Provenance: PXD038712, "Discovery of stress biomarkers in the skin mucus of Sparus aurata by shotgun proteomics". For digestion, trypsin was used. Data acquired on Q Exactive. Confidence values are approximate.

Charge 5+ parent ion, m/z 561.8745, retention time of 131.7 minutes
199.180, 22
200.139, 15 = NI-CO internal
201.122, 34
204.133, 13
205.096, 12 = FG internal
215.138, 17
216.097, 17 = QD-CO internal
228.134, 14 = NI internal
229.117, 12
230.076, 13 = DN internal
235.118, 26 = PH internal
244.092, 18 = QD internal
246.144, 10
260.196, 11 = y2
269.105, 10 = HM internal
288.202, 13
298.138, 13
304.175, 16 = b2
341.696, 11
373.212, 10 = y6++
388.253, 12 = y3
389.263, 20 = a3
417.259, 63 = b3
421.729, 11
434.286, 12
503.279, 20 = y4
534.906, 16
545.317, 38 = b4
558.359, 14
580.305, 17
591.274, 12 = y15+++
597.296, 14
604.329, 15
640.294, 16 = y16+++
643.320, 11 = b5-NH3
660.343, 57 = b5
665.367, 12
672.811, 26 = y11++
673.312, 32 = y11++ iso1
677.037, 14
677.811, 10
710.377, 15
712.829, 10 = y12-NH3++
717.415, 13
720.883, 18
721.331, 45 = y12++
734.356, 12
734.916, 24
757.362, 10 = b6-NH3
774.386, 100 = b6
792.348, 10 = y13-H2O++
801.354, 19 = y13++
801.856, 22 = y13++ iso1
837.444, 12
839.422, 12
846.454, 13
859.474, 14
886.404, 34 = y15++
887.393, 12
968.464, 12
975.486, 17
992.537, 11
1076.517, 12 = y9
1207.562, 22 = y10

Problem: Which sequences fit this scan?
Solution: {"RFIQDNIFGIC[+57.0215]PHMTDDNKDQLK": 0.99}